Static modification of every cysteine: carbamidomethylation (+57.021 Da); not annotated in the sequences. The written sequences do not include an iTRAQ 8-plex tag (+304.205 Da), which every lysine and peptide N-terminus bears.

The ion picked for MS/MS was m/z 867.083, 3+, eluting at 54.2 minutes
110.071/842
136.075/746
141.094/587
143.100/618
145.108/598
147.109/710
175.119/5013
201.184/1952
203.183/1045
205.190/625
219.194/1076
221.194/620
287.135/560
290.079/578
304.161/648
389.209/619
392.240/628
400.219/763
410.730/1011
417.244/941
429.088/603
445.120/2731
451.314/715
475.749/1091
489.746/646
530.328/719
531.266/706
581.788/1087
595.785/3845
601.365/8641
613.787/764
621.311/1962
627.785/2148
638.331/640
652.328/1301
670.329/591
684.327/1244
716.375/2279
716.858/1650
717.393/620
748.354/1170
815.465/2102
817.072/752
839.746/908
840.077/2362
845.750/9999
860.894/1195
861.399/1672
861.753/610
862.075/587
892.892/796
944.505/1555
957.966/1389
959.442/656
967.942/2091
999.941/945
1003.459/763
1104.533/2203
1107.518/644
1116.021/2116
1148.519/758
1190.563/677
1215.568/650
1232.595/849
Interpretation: SNDRNSM(+15.99)EIQCEVDALLER - near certain
PTMs: oxidation on M7
Formula: C97[13C]7H175N32[15N]O40S2
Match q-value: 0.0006
Fragment ions: 175.119 -> y1; 304.161 -> y2; 417.244 -> y3; 530.328 -> y4; 601.365 -> y5; 815.465 -> y7; 944.505 -> y8; 1104.533 -> y9; 1232.595 -> y10; 392.240 -> b1; 621.311 -> b3; 389.209 -> b4^2; 489.746 -> b6^2; 627.785 -> b8^2; 684.327 -> b9^2; 748.354 -> b10^2; 892.892 -> b12^2; 999.941 -> b14^2; 287.135 -> y2-NH3; 400.219 -> y3-NH3; 1215.568 -> y10-NH3; 1107.518 -> b7-H2O; 1190.563 -> b8-CH4SO; 845.750 -> prec-CH4SO^3; 861.399 -> prec-NH3^3; 290.079 -> internal-CE

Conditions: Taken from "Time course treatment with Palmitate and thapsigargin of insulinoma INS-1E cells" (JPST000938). organism=Rattus rattus. Digestion of the proteins employed trypsin. Instrument used: LTQ Orbitrap Velos. Fragmentation used: HCD.